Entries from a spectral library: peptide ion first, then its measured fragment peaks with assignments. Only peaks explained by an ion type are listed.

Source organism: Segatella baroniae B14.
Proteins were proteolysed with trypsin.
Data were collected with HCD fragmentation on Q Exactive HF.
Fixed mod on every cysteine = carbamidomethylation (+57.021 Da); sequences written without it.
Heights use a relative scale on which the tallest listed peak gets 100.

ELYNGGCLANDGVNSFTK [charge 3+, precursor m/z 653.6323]
- 136.076 (72) [immonium Y]
- 147.113 (54) [y1]
- 215.139 (61) [a2]
- 225.123 (17) [b2-H2O]
- 243.133 (21) [b2]
- 248.160 (32) [y2]
- 290.145 (14) [y5-NH3^2]
- 395.228 (23) [y3]
- 482.261 (37) [y4]
- 559.252 (23) [b5-H2O]
- 579.280 (17) [y5-NH3]
- 596.303 (100) [y5]
- 616.274 (27) [b6-H2O]
- 634.283 (18) [b6]
- 695.372 (25) [y6]
- 752.393 (93) [y7]
- 777.288 (27) [b7-NH3]
- 794.313 (25) [b7]
- 867.419 (60) [y8]
- 963.451 (14) [y9-H2O]
- 964.439 (33) [y9-NH3]
- 981.462 (97) [y9]
- 1035.477 (26) [y10-NH3]
- 1052.500 (41) [y10]
Reliability: confident, 99%

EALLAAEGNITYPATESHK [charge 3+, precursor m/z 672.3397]
- 172.071 (3) [internal GN]
- 173.092 (14) [a2]
- 183.076 (8) [b2-H2O]
- 185.128 (5) [internal AL]
- 199.180 (5) [internal LL-CO]
- 201.087 (30) [b2]
- 225.098 (3) [internal SH]
- 227.175 (4) [internal LL]
- 266.161 (3) [y2-H2O]
- 272.123 (5) [internal AAE]
- 283.103 (4) [internal EGN-H2O]
- 284.171 (5) [y2]
- 296.161 (8) [b3-H2O]
- 298.212 (3) [internal ALL]
- 301.113 (5) [internal EGN]
- 314.170 (19) [b3]
- 371.203 (9) [y3]
- 372.149 (5) [internal AEGN]
- 376.190 (2) [y7-H2O^2]
- 385.198 (13) [y7^2]
- 409.244 (11) [b4-H2O]
- 427.255 (3) [b4]
- 466.726 (3) [y8^2]
- 480.279 (7) [b5-H2O]
- 500.245 (4) [y4]
- 601.293 (10) [y5]
- 623.277 (8) [internal PATESH]
- 751.371 (11) [y7-H2O]
- 759.360 (3) [y14^2]
- 769.382 (100) [y7]
- 869.429 (3) [b9]
- 914.435 (4) [y8-H2O]
- 932.445 (31) [y8]
- 1015.483 (4) [y9-H2O]
- 1033.493 (52) [y9]
- 1146.576 (9) [y10]
- 1260.616 (3) [y11]
- 1317.642 (6) [y12]
Reliability: confident, 99%

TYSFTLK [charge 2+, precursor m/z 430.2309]
- 74.061 (29) [a1]
- 84.081 (6) [immonium K-NH3]
- 86.097 (21) [immonium L/I]
- 120.081 (2) [immonium F]
- 129.102 (11) [y1-H2O]
- 130.086 (7) [y1-NH3]
- 136.076 (24) [immonium Y]
- 147.113 (15) [y1]
- 187.144 (3) [internal TL-CO]
- 207.112 (4) [internal SF-CO]
- 215.139 (2) [internal TL]
- 223.107 (1) [internal YS-CO]
- 235.107 (7) [internal SF]
- 237.123 (100) [a2]
- 242.186 (2) [y2-H2O]
- 251.102 (1) [internal YS]
- 260.196 (13) [y2]
- 265.118 (6) [b2]
- 318.144 (11) [internal SFT-H2O]
- 336.155 (13) [internal SFT]
- 361.244 (9) [y3]
- 481.208 (1) [b4-H2O]
- 508.312 (4) [y4]
- 577.333 (2) [y5-H2O]
- 595.344 (26) [y5]
- 740.395 (1) [y6-H2O]
- 758.407 (4) [y6]
Reliability: confident, 99%

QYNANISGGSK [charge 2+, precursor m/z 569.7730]
- 84.045 (11) [immonium Q-NH3]
- 84.081 (49) [immonium K-NH3]
- 86.097 (50) [immonium L/I]
- 87.056 (16) [immonium N]
- 101.071 (10) [a1]
- 129.102 (72) [y1-H2O]
- 130.086 (40) [y1-NH3]
- 136.076 (100) [immonium Y]
- 147.113 (78) [y1]
- 264.134 (9) [a2]
- 348.187 (8) [y4]
- 389.145 (13) [b3-NH3]
- 435.220 (19) [y5]
- 548.301 (8) [y6]
- 560.779 (26) [precursor-H2O^2]
- 561.264 (13) [precursor-NH3^2]
- 662.351 (13) [y7]
- 847.422 (12) [y9]
Reliability: probable, 90%

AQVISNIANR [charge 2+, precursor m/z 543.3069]
- 84.045 (2) [immonium Q-NH3]
- 86.097 (24) [immonium L/I]
- 172.106 (4) [a2]
- 175.119 (12) [y1]
- 183.076 (32) [b2-NH3]
- 185.165 (8) [internal VI-CO]
- 200.103 (100) [b2]
- 200.139 (3) [internal QV-CO]
- 213.160 (3) [internal VI]
- 228.134 (3) [internal QV]
- 282.145 (3) [b3-NH3]
- 289.161 (3) [y2]
- 299.171 (31) [b3]
- 315.166 (3) [internal ISN]
- 360.199 (10) [y3]
- 412.257 (4) [b4]
- 473.283 (5) [y4]
- 498.783 (4) [y9-H2O^2]
- 587.325 (11) [y5]
- 674.358 (59) [y6]
- 770.416 (2) [y7-NH3]
- 787.441 (59) [y7]
- 886.510 (53) [y8]
- 997.543 (2) [y9-NH3]
Reliability: confident, 99%

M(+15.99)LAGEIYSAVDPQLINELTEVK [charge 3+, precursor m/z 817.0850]
- 233.131 (19) [a2]
- 246.181 (17) [y2]
- 332.162 (17) [b3]
- 339.204 (24) [internal PQL]
- 476.272 (34) [y4]
- 518.228 (34) [b5]
- 589.353 (17) [y5]
- 631.309 (44) [b6]
- 633.852 (17) [y11-NH3^2]
- 642.360 (58) [y11^2]
- 695.370 (19) [internal PQLINE]
- 794.373 (20) [b7]
- 832.443 (83) [y7]
- 863.396 (28) [b8-H2O]
- 945.528 (99) [y8]
- 952.442 (26) [b9]
- 1058.604 (74) [y9]
- 1166.540 (30) [b11]
- 1169.629 (21) [y10-NH3]
- 1186.657 (22) [y10]
- 1283.725 (100) [y11]
- 1398.737 (29) [y12]
Reliability: confident, 99%